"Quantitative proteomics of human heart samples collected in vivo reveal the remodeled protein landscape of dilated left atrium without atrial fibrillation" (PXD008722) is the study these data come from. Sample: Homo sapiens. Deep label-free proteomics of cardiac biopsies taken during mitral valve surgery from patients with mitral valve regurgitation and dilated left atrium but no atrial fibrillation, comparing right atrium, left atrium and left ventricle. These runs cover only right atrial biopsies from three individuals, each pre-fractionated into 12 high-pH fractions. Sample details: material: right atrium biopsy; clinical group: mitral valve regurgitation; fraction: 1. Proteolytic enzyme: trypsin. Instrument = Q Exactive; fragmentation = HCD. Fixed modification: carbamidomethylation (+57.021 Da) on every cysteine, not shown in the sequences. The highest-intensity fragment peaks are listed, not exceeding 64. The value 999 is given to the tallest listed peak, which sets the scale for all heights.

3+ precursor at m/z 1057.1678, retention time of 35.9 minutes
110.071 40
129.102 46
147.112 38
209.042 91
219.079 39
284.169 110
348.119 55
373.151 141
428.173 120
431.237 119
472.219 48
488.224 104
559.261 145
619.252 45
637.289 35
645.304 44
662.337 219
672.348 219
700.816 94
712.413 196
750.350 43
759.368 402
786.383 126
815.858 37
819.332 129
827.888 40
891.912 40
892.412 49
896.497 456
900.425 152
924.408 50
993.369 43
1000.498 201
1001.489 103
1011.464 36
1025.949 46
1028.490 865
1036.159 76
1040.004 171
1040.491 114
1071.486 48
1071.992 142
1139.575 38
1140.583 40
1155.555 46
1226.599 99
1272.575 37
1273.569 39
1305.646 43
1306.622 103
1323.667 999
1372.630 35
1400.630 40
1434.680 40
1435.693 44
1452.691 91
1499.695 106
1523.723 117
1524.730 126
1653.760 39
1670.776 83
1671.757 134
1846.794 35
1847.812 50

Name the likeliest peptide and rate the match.
MREAALNNQPM(ox)QVM(ox)AEPSNEPSPALFHK [0.99]

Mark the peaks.
147.112	y1
284.169	y2
431.237	y3
712.413	y6
896.497	y8
1139.575	y10
1226.599	y11
1323.667	y12
662.337	y12^2
1452.691	y13
1523.723	y14
1670.776	y15
1071.486	y19^2
488.224	b4
559.261	b5
672.348	b6
786.383	b7
900.425	b8
1028.490	b9
1272.575	b11
1400.630	b12
700.816	b12^2
1499.695	b13
750.350	b13^2
1846.794	b16
129.102	y1-H2O
1305.646	y12-H2O
1306.622	y12-NH3
1434.680	y13-H2O
1435.693	y13-NH3
1653.760	y15-NH3
1011.464	b9-NH3
1372.630	a12
219.079	internal M(ox)A
348.119	internal M(ox)AE
373.151	internal QPM(ox)
428.173	internal EPSN
472.219	internal PM(ox)QV
619.252	internal PM(ox)QVM(ox)
110.071	imm(H)
1140.583	y10 M+1
1273.569	b11 M+1
1524.730	y14 M+1
1847.812	b16 M+1

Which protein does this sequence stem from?
Histone-lysine N-methyltransferase SMYD1 (SMYD1, Q8NB12), residues 461 to 488.

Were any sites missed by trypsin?
Yes, 1; the enzyme did not cut after R2.

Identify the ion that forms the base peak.
The ion observed at m/z 1323.667 is y12. It represents the last 12 residues (PSNEPSPALFHK), charge 1+.

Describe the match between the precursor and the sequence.
Compared with the calculated m/z (1057.1670), the error amounts to +0.8 ppm.